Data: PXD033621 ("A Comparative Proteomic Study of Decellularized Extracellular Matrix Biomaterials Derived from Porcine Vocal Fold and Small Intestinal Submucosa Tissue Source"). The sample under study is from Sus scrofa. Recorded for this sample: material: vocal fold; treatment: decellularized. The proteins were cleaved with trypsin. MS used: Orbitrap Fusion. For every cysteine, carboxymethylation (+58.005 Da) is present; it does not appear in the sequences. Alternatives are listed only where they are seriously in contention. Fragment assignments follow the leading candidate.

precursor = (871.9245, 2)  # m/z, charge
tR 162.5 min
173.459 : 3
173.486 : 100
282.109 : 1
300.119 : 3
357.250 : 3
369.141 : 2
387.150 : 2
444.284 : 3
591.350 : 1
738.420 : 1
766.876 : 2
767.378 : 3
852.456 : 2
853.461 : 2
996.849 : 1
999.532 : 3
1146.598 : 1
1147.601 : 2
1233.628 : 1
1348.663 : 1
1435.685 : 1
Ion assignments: 357.250 y3, 444.284 y4, 591.350 y5, 738.420 y6, 852.456 y7, 999.532 y8, 1146.598 y9, 1233.628 y10, 1348.663 y11, 1435.685 y12, 766.876 y13++, 767.378 y13++ iso1
Shortlist:
  [Gln->pyro-Glu]-QVPSDSFFNFFSPLK [90%]
Calculated mass: 1741.8352 Da
Mass error: -0.4 ppm
Explained intensity: 16%
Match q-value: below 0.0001
Source protein: Nucleosome assembly protein 1 like 4 (NAP1L4, A0A5G2QGC0)
Position in protein: 279-293
Residues whose order the peaks leave open: Q1-V2, P13-K15